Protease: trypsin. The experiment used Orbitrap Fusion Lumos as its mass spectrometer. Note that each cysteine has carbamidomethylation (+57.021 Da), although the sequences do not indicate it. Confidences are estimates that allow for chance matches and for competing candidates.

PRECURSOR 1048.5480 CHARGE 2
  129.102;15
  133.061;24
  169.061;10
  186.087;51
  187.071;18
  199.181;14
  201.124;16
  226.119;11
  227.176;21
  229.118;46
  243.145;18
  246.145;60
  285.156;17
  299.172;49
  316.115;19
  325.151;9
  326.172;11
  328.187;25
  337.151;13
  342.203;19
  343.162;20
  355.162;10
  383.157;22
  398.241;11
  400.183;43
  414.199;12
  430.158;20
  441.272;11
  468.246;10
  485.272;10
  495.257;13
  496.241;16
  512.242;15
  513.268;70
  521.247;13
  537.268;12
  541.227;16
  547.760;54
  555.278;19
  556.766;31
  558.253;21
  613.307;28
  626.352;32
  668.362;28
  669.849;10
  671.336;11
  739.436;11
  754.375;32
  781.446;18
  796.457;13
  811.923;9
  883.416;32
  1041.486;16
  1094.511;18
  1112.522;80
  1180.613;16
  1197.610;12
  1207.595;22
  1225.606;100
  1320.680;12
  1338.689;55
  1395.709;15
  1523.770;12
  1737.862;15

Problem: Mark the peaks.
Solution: 1225.606 b12, 1112.522 b11, 246.145 y2, 1338.689 b13, 547.760 b11-H2O++, 186.087 int GQ, 299.172 int LGQ, 229.118 y2-NH3, 400.183 int GQVD, 754.375 b7, 883.416 b8, 556.766 b11++, 613.307 b12++, 328.187 int VDI, 133.061 y1, 1207.595 b12-H2O, 227.176 int IL, 558.253 b5, 430.158 b4, 343.162 int QVD, 555.278 int PVEGTA, 316.115 b3, 342.203 y3-NH3, 187.071 b2, 243.145 int NK, 1094.511 b11-H2O, 285.156 int GQV, 541.227 b5-NH3, 1041.486 b10, 512.242 b10-H2O++, 1395.709 b14, 1737.862 b17, 199.181 int IL-CO, 521.247 b10++, 1197.610 a12, 1523.770 b15, 1320.680 b13-H2O, 398.241 int LGQV, 441.272 int VDIL, 326.172 int PVE, 669.849 b13++, 169.061 b2-H2O, 811.923 b16++

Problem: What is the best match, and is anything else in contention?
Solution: DAENKPVEGTAILGQVDILN 0.99

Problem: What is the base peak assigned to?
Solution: Identity of m/z 1225.606: b12 - the first 12 residues (DAENKPVEGTAI), charge 1+.